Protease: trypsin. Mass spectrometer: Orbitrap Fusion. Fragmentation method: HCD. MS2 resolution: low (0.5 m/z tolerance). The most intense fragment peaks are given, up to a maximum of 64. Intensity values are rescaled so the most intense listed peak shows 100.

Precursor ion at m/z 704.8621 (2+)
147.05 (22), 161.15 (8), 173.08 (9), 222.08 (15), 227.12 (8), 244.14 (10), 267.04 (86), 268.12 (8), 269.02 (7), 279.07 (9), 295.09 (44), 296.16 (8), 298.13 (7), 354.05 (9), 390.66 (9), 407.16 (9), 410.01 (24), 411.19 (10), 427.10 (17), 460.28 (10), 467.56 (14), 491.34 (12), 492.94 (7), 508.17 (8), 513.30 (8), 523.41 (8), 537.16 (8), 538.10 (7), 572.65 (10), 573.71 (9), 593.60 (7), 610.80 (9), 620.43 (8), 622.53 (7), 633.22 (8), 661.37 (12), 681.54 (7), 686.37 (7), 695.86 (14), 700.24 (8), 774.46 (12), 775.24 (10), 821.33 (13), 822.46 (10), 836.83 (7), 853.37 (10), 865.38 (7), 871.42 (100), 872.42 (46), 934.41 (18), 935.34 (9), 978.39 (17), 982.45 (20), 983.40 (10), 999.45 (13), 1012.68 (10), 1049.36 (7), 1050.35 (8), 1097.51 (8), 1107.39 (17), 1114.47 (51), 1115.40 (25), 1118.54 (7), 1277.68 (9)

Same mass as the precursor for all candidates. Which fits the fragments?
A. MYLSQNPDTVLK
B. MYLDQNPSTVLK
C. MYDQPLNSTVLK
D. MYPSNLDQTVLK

C

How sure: very strong
Fragment matches: 147.05 y1, 267.04 a2, 295.09 b2, 410.01 b3, 460.28 y4, 491.34 y9-H2O^2, 538.10 b4, 661.37 y6, 695.86 parent-H2O^2, 774.46 y7, 871.42 y8, 872.42 y8 iso1, 999.45 y9, 1050.35 b9, 1097.51 y10-NH3, 1114.47 y10, 1115.40 y10 iso1, 1277.68 y11